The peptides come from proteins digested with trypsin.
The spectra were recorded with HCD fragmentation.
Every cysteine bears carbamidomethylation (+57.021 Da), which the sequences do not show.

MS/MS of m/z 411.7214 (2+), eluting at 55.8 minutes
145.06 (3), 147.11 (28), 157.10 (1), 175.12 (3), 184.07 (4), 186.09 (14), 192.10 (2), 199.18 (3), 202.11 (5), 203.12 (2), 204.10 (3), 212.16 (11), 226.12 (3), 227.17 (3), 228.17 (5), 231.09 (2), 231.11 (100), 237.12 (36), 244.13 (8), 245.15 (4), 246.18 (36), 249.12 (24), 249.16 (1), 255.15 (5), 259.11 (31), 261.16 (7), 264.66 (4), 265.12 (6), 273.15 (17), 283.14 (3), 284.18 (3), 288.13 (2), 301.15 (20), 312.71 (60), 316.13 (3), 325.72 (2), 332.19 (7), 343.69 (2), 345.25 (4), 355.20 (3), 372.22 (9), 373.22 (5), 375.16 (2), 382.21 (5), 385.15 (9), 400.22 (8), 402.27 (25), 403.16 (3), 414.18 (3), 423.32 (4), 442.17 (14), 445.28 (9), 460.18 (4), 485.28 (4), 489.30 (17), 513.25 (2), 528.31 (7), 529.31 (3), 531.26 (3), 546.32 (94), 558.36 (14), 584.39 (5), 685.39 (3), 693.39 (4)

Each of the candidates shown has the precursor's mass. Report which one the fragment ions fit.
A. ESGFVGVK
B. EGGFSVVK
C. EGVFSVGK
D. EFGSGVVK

Answer: D (EFGSGVVK).

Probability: 99%
Interpreted peaks: y1 (147.11); y2 (246.18); y3 (345.25); y4 (402.27); y5 (489.30); y5++ (245.15); y6 (546.32); y7 (693.39); y2-H2O (228.17); y6-H2O (528.31); y6-H2O++ (264.66); b2-H2O (259.11); b3-H2O (316.13); b4-H2O (403.16); b5-H2O (460.18); a2 (249.12); internal-SGV-H2O (226.12); internal-SGV (244.13); internal-GSGV (301.15)